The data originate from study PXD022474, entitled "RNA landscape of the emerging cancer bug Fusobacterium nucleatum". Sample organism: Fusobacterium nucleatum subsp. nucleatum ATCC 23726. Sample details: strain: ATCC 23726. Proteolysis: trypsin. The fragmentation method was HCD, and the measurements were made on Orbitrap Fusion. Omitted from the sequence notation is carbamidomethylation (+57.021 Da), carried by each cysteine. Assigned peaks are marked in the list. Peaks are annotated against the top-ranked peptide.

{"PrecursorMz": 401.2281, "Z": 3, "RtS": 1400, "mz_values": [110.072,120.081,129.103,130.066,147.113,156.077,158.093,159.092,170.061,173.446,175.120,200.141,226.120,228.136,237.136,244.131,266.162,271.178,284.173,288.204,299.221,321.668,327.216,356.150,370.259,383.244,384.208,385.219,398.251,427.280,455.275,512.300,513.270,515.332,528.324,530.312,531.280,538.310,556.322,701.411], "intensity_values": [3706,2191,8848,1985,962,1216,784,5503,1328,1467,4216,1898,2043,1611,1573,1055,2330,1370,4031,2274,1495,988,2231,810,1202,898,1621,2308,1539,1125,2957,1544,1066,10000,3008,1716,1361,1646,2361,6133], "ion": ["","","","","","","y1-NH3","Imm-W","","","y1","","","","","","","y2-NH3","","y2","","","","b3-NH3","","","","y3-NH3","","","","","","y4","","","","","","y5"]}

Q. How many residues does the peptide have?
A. Its length is 9 residues.

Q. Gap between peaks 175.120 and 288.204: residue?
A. The gap equals 113.084 and corresponds to leucine or isoleucine (L/I), which has a residue mass of 113.084.

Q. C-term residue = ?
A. Arginine, R.

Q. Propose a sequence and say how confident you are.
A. KEDKWLNIR
Confidence: very high
Likely co-fragmented peptide: RGIAGTIFVHK (3+), giving 147.113 [y1], 284.173 [y2], 327.216 [b3], 398.251 [b4], 455.275 [b5], 530.312 [y4], 556.322 [b6]